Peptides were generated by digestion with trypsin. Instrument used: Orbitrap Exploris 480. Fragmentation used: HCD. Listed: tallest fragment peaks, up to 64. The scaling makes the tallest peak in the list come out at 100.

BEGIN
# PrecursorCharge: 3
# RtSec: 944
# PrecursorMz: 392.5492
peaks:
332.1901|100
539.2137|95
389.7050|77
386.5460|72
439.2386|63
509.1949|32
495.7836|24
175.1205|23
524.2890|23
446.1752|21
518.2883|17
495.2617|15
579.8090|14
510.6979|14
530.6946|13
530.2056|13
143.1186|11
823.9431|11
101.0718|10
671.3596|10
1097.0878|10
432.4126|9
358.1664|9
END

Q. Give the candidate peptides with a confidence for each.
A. QGLVDGAGFRR, probability 99%

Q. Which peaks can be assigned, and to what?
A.
332.1901  y6²⁺
389.7050  y7²⁺
386.5460  prec-H2O³⁺
439.2386  y8²⁺
495.7836  y9²⁺
175.1205  y1
524.2890  y10²⁺
518.2883  y4-NH3
495.2617  b5-H2O
101.0718  a1

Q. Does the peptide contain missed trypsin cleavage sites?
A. 1 (after R10).

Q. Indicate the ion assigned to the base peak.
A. The annotation at m/z 332.1901 is y6²⁺, which stands for the last 6 residues (GAGFRR), charge 2+.